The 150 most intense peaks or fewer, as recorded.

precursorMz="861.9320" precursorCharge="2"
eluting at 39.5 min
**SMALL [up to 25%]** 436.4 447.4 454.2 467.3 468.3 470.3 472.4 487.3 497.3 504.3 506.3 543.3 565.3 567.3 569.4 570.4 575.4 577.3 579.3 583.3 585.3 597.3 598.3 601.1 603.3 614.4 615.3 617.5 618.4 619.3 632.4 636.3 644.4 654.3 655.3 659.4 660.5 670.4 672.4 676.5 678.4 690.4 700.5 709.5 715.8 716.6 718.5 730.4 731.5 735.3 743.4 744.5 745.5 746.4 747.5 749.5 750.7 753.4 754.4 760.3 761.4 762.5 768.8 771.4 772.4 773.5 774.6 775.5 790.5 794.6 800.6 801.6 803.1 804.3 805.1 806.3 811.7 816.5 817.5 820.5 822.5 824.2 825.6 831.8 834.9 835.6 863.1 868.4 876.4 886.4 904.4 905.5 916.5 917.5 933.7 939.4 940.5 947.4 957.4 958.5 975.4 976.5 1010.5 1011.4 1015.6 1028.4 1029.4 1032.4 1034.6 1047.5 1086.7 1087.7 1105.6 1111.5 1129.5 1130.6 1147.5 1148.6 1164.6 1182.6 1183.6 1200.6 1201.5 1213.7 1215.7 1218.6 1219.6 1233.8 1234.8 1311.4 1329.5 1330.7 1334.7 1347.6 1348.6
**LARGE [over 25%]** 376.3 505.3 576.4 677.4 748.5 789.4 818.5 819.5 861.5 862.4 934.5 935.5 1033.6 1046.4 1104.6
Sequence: GETTTEAVDAATAEK[TMT6plex] [0.99]
Formula: C68[13C]4H120N17[15N]O30 | Precursor error: -1.6 ppm | Explained intensity: 64% | From protein: Immunoglobulin G-binding protein G (spg, P06654) | Species: Streptococcus sp. | Observed mass: 1721.849 Da | Stretches of unproven order: G1-T4
Annotated peaks: 376.3: y1, 487.3: y2-H2O, 505.3: y2, 506.3: y2 M+1, 576.4: y3, 577.3: y3 M+1, 672.4: b7-H2O, 677.4: y4, 678.4: y4 M+1, 690.4: b7, 730.4: y5-H2O, 748.5: y5, 749.5: y5 M+1, 771.4: b8-H2O, 789.4: b8, 790.5: b8 M+1, 819.5: y6, 820.5: y6 M+1, 886.4: b9-H2O, 904.4: b9, 905.5: b9 M+1, 916.5: y7-H2O, 934.5: y7, 935.5: y7 M+1, 957.4: b10-H2O, 958.5: b10-H2O M+1, 975.4: b10, 976.5: b10 M+1, 1015.6: y8-H2O, 1028.4: b11-H2O, 1029.4: b11-H2O M+1, 1033.6: y8, 1034.6: y8 M+1, 1046.4: b11, 1047.5: b11 M+1, 1104.6: y9, 1105.6: y9 M+1, 1129.5: b12-H2O, 1130.6: b12-H2O M+1, 1147.5: b12, 1148.6: b12 M+1, 1200.6: b13-H2O, 1201.5: b13-H2O M+1, 1218.6: b13, 1219.6: b13 M+1, 1233.8: y10, 1234.8: y10 M+1, 1329.5: b14-H2O, 1330.7: b14-H2O M+1, 1334.7: y11, 1347.6: b14, 1348.6: b14 M+1

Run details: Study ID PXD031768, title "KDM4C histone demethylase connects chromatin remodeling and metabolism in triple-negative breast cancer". The sample material stems from Homo sapiens. Experimental condition: extract: KDM4C chromatin immunoprecipitation (RIME). The proteins had been digested by trypsin. Run on LTQ Orbitrap Velos, fragmented with CID. Fragment tolerance: 0.5 m/z.